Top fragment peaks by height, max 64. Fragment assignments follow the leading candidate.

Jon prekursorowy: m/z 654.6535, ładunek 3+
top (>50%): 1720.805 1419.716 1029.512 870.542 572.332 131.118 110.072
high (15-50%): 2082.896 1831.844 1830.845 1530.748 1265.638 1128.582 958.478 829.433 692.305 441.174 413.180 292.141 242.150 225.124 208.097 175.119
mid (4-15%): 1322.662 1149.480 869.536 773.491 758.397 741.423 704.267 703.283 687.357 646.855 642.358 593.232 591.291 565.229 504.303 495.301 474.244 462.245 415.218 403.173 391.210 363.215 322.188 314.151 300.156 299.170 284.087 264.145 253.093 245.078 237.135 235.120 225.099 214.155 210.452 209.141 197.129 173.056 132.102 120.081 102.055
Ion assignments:
175.119	y1 +R
322.188	y2 +F
572.332	y4 +HI
687.357	y5 +D
758.397	y6 +A
829.433	y7 +A
415.218	y7^2
958.478	y8 +E
1029.512	y9 +A
1128.582	y10 +V
1265.638	y11 +H
1322.662	y12 +G
1419.716	y13 +P
1720.805	y16 +GDE
242.150	b2 +LQ
299.170	b3 +G
1530.748	y14-H2O
1830.845	y17-H2O
1831.844	y17-NH3
225.124	b2-NH3
214.155	a2
173.056	GD internal
209.141	HV-CO internal
225.099	DH-CO internal
237.135	HV internal
245.078	DE internal
253.093	DH internal
292.141	PGH internal
300.156	VAE internal
391.210	PGHV internal
462.245	PGHVA internal
591.291	PGHVAE internal
102.055	Imm-E
110.072	Imm-H
120.081	Imm-F
What it could be:
* LQGDEPGHVAEAADHIFR: near certain
PTMs: none | Molecular formula: C85H128N26O28 | Calculated mass: 1960.9391 Da | Precursor mass error: -0.2 ppm | Share of listed intensity explained: 64% | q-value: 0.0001 | Order not shown by the fragments: L1-Q2, D4-E5, H15-I16

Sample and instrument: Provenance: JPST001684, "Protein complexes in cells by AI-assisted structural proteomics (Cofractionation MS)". In terms of species, the sample is from Bacillus subtilis subsp. subtilis str. 168. Conditions of this sample: strain: 168. The proteins had been digested by trypsin. Instrument = Q Exactive.